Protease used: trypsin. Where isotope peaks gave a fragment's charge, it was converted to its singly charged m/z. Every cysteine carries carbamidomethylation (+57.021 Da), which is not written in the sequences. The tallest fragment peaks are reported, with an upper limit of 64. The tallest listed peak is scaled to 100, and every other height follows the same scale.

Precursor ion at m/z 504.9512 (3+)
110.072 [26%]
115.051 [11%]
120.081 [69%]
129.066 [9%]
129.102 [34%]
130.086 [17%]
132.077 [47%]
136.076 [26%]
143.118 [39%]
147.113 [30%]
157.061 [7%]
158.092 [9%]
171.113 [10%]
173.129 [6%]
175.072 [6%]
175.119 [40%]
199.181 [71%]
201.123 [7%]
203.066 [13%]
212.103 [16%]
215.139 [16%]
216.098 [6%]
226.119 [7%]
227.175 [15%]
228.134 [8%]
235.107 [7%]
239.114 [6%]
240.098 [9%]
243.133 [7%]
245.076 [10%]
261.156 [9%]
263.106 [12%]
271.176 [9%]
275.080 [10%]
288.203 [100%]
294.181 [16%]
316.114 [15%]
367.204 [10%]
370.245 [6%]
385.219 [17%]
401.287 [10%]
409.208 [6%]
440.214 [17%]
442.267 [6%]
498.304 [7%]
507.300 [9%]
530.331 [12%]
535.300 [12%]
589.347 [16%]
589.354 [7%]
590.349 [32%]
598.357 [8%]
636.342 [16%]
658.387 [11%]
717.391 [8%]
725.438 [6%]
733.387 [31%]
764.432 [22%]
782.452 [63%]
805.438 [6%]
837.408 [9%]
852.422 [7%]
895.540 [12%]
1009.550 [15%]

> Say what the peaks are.
y1	175.12
y2	288.20
y3	401.29
y4	530.33
y5	658.39
b3	370.25
b5	598.36
y1-NH3	158.09
y2-NH3	271.18
b2-H2O++	120.08

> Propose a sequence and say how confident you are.
KQIEVEQQEILR (confidence 99%)